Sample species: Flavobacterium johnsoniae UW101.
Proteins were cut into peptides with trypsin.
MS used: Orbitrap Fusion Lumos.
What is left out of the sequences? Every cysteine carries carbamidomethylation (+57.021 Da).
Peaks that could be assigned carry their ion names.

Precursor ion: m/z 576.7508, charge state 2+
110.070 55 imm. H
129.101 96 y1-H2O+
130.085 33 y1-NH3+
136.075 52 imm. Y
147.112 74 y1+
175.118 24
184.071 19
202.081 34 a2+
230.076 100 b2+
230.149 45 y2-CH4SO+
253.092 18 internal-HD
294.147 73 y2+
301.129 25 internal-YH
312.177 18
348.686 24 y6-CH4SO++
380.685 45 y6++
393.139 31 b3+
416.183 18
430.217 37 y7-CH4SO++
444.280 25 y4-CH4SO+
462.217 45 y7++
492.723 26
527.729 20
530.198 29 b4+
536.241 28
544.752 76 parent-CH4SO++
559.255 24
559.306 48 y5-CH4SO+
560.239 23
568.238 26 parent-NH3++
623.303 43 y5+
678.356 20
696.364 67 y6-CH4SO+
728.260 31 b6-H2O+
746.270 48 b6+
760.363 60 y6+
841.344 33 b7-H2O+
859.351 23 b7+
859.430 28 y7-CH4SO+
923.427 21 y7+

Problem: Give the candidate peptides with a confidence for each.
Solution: NDYHDTIM[Oxidation]K (0.99)

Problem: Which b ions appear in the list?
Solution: b2, b3, b4, b6 and b7.

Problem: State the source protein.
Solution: beta-N-acetylhexosaminidase (Fjoh_4819, A5FAE4), residues 763 to 771.

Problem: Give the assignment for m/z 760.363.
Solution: At m/z 760.363: y6+, corresponding to the last 6 residues (HDTIMK), charge 1+.

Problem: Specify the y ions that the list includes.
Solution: y1, y2, y5, y6 and y7.